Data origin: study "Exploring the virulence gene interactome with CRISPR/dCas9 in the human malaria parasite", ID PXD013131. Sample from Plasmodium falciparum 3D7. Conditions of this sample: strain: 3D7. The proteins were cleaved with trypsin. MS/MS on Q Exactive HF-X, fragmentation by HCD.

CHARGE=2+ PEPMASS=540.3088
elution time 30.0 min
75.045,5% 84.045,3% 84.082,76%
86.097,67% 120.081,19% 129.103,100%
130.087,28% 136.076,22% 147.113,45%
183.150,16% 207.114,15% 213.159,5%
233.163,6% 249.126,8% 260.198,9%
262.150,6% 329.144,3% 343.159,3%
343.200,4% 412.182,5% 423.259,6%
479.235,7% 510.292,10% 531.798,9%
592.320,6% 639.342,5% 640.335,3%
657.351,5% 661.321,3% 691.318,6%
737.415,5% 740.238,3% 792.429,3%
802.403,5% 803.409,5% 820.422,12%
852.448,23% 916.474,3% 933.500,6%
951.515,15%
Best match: KVDNLSYIK
Confidence in the match: secure
Formula: C49H82N12O15 | Error: +0.7 ppm | Bond coverage: 7 of 8 | From protein: Nucleoporin NUP116/NSP116, putative (PF3D7_1473700, Q8IKA0) | Residues: 697-705 | Organism: Plasmodium falciparum | Precursor neutral mass: 1078.603 Da | Order not shown by the fragments: N4-L5
Peak annotations: imm(K-NH3) (84.082) | imm(L/I) (86.097) | y1-H2O (129.103) | y1-NH3 (130.087) | imm(Y) (136.076) | y1 (147.113) | y2 (260.198) | internal-VDN (329.144) | internal-DNL (343.159) | b3 (343.200) | y3 (423.259) | y4 (510.292) | prec-NH3 2+ (531.798) | b6-H2O (639.342) | b6-NH3 (640.335) | b6 (657.351) | y6 (737.415) | a7 (792.429) | b7-H2O (802.403) | b7-NH3 (803.409) | b7 (820.422) | y7 (852.448) | b8-NH3 (916.474) | b8 (933.500) | y8 (951.515)